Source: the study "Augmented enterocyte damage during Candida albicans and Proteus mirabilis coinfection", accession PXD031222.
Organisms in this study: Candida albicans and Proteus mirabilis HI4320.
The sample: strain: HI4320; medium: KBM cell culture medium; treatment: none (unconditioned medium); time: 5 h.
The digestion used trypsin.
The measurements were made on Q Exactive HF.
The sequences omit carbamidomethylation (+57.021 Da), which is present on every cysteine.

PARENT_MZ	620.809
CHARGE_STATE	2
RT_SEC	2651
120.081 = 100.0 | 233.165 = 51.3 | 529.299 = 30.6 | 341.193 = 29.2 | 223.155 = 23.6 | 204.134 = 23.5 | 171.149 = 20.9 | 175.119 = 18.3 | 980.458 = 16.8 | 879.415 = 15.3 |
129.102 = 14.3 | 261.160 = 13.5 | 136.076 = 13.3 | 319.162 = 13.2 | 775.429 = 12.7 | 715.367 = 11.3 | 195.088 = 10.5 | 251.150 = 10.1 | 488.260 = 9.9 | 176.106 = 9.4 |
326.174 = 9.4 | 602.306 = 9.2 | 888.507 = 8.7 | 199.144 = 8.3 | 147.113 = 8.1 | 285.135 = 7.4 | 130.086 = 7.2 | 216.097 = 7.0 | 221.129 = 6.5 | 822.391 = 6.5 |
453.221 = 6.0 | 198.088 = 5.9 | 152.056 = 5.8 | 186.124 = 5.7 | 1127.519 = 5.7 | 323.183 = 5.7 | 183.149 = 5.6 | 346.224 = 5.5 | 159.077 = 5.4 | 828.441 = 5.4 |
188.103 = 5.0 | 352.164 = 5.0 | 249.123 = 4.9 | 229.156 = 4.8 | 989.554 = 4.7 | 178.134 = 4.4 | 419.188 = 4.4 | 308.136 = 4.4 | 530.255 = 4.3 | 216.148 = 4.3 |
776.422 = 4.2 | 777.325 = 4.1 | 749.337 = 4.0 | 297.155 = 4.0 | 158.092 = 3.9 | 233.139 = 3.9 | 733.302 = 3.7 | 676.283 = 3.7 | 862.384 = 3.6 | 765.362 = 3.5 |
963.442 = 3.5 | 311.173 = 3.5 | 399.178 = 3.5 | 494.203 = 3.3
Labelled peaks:
120.081 → Imm-F
129.102 → y1-H2O
130.086 → y1-NH3
136.076 → Imm-Y
147.113 → y1
159.077 → internal TG
186.124 → y2-H2O
195.088 → internal HG
198.088 → internal TGG-H2O
204.134 → y2
216.097 → internal TGG
221.129 → internal FT-CO
233.165 → a2
249.123 → internal FT
261.160 → b2
285.135 → internal FH
323.183 → y3-H2O
341.193 → y3
399.178 → internal NFH
488.260 → y4
602.306 → y5
765.362 → y6
822.391 → y7
862.384 → y8-NH3
879.415 → y8
963.442 → y9-NH3
980.458 → y9
1127.519 → y10
Likeliest peptide: IFTGGYNFHGK
Reliability: secure, 99%
Theoretical neutral mass: 1239.6037 Da
Share of listed intensity explained: 58%
Bond coverage: 10 of 10
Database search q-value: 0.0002
Organism: Proteus mirabilis
Precursor neutral mass: 1239.603 Da
Specificity: one end was not made by the enzyme